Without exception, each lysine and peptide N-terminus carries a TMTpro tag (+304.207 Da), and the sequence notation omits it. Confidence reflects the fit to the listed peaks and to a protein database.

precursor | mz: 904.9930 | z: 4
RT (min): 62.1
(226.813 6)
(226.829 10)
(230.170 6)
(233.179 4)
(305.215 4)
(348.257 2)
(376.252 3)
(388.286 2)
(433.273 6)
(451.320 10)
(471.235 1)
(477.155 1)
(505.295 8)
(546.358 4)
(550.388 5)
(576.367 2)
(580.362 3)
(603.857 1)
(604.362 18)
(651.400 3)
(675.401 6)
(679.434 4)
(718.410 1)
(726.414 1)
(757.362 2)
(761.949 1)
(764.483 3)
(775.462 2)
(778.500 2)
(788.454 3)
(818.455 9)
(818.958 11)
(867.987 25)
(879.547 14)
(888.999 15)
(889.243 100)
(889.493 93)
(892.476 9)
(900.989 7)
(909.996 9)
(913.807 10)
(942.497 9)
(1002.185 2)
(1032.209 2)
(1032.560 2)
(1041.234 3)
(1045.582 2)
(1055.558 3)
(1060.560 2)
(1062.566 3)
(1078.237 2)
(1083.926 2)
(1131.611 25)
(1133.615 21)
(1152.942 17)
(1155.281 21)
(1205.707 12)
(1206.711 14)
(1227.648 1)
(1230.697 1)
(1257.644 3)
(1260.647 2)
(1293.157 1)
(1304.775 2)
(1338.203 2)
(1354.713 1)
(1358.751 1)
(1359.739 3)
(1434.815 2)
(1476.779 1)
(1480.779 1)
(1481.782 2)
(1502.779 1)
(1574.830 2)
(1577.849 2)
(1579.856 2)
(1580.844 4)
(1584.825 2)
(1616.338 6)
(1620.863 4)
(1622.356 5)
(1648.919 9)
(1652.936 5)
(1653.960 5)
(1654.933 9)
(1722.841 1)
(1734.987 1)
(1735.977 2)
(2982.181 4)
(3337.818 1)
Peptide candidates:
1. QLEQEQM(+15.99)KQDVPSFRPGDTVEVK: firm
Modified residues: oxidation on M7
Chemical formula: C139[13C]21H261N35[15N]6O50S
Precursor mass error: +1.1 ppm
Intensity explained: 19%
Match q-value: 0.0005
What each peak is:
ion	m/z
whole tag	305.22
b1	433.27
y1	451.32
b2	546.36
y2	550.39
b3	675.40
y3	679.43
y10++	726.41
y4	778.50
y12++	818.46
y12++ isotope	818.96
y13++	867.99
y5	879.55
precursor-CH4SO++++	889.00
a6	1032.56
b6	1060.56
b22-H2O++	1574.83
y13	1734.99
y13 isotope	1735.98

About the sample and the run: The protease used was trypsin. Mass spectrometer: Orbitrap Fusion Lumos.